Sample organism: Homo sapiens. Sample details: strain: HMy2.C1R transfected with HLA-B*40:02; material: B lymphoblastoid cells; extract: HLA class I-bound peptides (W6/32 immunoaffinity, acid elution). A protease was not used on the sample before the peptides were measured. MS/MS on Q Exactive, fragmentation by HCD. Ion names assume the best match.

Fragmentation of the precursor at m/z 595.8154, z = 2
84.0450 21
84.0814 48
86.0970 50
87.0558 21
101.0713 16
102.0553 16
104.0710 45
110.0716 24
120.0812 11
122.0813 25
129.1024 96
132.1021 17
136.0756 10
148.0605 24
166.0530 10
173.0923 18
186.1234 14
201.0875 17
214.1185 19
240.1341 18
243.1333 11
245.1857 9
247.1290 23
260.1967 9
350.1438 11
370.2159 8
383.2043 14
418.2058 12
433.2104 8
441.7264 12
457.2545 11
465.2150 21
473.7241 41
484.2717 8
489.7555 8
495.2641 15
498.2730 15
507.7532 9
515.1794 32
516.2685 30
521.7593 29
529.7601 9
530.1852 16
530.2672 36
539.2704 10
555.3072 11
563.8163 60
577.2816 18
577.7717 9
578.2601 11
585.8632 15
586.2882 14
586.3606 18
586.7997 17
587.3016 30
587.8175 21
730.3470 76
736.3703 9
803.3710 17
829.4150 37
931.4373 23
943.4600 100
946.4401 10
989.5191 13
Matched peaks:
563.8163 precursor-64^2
86.0970 imm L/I
84.0814 imm K-17
473.7241 b7^2
530.2672 b8^2
587.3016 precursor-17^2
465.2150 b7-17^2
84.0450 imm E-18
240.1341 b2-18
132.1021 y1
102.0553 imm E
101.0713 imm Q
946.4401 b7
245.1857 y2
484.2717 y4-17
What it could be:
#1 KEREM(+15.99)QQLL (moderate, 80%)
Precursor neutral mass: 1189.616 Da